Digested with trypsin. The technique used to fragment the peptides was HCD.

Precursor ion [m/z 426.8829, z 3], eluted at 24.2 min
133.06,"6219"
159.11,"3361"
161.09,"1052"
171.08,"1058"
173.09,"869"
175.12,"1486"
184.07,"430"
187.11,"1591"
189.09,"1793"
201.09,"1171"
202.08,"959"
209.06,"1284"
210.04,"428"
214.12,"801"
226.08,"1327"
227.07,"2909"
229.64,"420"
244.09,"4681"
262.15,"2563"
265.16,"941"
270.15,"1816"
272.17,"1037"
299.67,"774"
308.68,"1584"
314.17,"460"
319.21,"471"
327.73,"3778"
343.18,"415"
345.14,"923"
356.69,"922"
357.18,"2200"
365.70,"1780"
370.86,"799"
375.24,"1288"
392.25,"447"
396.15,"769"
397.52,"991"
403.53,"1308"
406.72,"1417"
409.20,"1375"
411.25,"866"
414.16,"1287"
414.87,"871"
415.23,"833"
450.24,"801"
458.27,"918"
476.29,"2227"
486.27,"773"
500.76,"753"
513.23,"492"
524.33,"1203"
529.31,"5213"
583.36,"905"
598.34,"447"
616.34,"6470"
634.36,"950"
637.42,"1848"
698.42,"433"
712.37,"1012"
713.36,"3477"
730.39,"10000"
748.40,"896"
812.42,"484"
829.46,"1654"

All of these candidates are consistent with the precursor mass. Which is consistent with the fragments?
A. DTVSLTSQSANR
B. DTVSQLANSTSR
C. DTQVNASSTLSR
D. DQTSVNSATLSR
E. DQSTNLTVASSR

It's D: DQTSVNSATLSR.

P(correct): 0.99
Ion assignments: 175.12 -> y1, 262.15 -> y2, 375.24 -> y3, 476.29 -> y4, 634.36 -> y6, 748.40 -> y7, 244.09 -> b2, 345.14 -> b3, 458.27 -> y4-18, 229.64 -> y4-18^2, 529.31 -> y5-18, 265.16 -> y5-18^2, 616.34 -> y6-18, 308.68 -> y6-18^2, 730.39 -> y7-18, 365.70 -> y7-18^2, 829.46 -> y8-18, 415.23 -> y8-18^2, 226.08 -> b2-18, 227.07 -> b2-17, 414.16 -> b4-18, 513.23 -> b5-18, 159.11 -> internal-SV-28, 161.09 -> internal-TS-28, 171.08 -> internal-TS-18, 173.09 -> internal-AT, 184.07 -> internal-NS-18, 187.11 -> internal-SV, 189.09 -> internal-TS, 202.08 -> internal-NS, 214.12 -> internal-VN